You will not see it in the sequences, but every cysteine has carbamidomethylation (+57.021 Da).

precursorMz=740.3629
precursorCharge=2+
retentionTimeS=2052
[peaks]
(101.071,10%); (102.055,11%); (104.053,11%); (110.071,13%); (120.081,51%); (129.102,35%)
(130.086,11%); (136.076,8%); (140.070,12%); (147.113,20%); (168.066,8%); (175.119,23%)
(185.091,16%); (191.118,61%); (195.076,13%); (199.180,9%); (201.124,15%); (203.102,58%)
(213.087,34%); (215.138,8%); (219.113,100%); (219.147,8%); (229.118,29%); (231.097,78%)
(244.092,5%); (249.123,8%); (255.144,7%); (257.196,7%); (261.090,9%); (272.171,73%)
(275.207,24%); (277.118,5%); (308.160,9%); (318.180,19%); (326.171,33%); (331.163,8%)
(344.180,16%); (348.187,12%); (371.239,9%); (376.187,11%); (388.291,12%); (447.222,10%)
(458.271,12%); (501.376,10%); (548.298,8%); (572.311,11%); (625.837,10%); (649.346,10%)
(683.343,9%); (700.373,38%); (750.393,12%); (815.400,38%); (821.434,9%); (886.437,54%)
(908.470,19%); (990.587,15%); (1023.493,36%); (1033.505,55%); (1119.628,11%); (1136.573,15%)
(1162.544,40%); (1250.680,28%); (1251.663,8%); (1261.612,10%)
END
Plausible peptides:
1. AFVEFADQNSVPR (confident)
Calculated mass: 1478.7154 Da; Matched intensity: 52%; Bonds covered: 11 of 12; Residues whose order the peaks leave open: A1-F2
Assignments: Imm-Q = 101.071, Imm-E = 102.055, Imm-F = 120.081, y1 = 175.119, a2 = 191.118, int. VE-CO = 201.124, b2 = 219.113, int. VE = 229.118, int. DQ = 244.092, int. EF-CO = 249.123, y2-NH3 = 255.144, y2 = 272.171, int. EF = 277.118, b3 = 318.180, y3 = 371.239, int. FVE = 376.187, b4 = 447.222, y4 = 458.271, y5 = 572.311, y6-NH3 = 683.343, y6 = 700.373, y7 = 815.400, y8 = 886.437, y9 = 1033.505, y10 = 1162.544, y11 = 1261.612

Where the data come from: Organism: Homo sapiens. Chromosome-centric human proteome profiling (chromosomes 1, 8 and 20) of two hepatocellular carcinoma cell lines, MHCC97H and HCCLM3. Each cell line lysate was digested, fractionated into 24 reversed-phase fractions and analysed in two technical replicates. Note that fragmentation was by HCD.